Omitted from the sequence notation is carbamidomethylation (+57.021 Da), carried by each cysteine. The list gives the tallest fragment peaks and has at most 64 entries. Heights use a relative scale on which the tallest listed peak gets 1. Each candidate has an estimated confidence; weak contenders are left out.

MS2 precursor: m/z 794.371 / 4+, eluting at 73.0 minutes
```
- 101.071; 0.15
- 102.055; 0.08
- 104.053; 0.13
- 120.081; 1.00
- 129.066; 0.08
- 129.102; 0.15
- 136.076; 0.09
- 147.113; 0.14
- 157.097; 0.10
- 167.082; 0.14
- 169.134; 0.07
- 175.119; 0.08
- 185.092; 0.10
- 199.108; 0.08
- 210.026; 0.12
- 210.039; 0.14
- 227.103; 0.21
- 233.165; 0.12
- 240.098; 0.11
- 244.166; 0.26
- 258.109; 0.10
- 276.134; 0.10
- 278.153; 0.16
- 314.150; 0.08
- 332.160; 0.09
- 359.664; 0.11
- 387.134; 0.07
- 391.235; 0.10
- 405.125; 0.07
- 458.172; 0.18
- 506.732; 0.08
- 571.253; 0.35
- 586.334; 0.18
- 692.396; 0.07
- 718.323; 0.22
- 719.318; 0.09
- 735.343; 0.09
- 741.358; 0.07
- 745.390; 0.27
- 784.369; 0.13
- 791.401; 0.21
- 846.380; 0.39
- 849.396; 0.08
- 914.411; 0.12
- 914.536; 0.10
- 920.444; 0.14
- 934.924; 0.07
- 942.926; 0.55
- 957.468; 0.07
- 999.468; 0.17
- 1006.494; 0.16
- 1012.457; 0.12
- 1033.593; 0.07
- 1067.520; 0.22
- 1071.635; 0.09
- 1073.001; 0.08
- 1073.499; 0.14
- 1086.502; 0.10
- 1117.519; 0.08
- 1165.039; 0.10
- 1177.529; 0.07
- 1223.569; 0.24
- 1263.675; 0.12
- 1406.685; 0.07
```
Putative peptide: CPESLFQPSFLGMESAGIHETTYNSIMK, probability 90%
Modified residues: only the fixed ones | Share of listed intensity explained: 28% | Bond coverage: 8 of 27 | Neutral mass: 3173.455 Da
Annotated peaks:
```
- 101.071; 0.15 "imm(Q)"
- 102.055; 0.08 "imm(E)"
- 104.053; 0.13 "imm(M)"
- 120.081; 1.00 "imm(F)"
- 129.066; 0.08 "?"
- 129.102; 0.15 "y1-H2O"
- 136.076; 0.09 "imm(Y)"
- 147.113; 0.14 "y1"
- 157.097; 0.10 "?"
- 167.082; 0.14 "?"
- 169.134; 0.07 "?"
- 175.119; 0.08 "?"
- 185.092; 0.10 "?"
- 199.108; 0.08 "?"
- 210.026; 0.12 "?"
- 210.039; 0.14 "?"
- 227.103; 0.21 "?"
- 233.165; 0.12 "?"
- 240.098; 0.11 "?"
- 244.166; 0.26 "?"
- 258.109; 0.10 "?"
- 276.134; 0.10 "?"
- 278.153; 0.16 "y2"
- 314.150; 0.08 "int PSF-H2O"
- 332.160; 0.09 "int PSF"
- 359.664; 0.11 "?"
- 387.134; 0.07 "b3"
- 391.235; 0.10 "y3"
- 405.125; 0.07 "?"
- 458.172; 0.18 "?"
- 506.732; 0.08 "?"
- 571.253; 0.35 "?"
- 586.334; 0.18 "?"
- 692.396; 0.07 "?"
- 718.323; 0.22 "?"
- 719.318; 0.09 "?"
- 735.343; 0.09 "?"
- 741.358; 0.07 "?"
- 745.390; 0.27 "?"
- 784.369; 0.13 "?"
- 791.401; 0.21 "?"
- 846.380; 0.39 "?"
- 849.396; 0.08 "?"
- 914.411; 0.12 "?"
- 914.536; 0.10 "?"
- 920.444; 0.14 "?"
- 934.924; 0.07 "y17²⁺"
- 942.926; 0.55 "?"
- 957.468; 0.07 "y8"
- 999.468; 0.17 "?"
- 1006.494; 0.16 "?"
- 1012.457; 0.12 "?"
- 1033.593; 0.07 "?"
- 1067.520; 0.22 "?"
- 1071.635; 0.09 "?"
- 1073.001; 0.08 "?"
- 1073.499; 0.14 "?"
- 1086.502; 0.10 "y9"
- 1117.519; 0.08 "?"
- 1165.039; 0.10 "?"
- 1177.529; 0.07 "?"
- 1223.569; 0.24 "y10"
- 1263.675; 0.12 "?"
- 1406.685; 0.07 "?"
```

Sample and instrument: Proteolysis was carried out with trypsin. Which instrument? Q Exactive HF.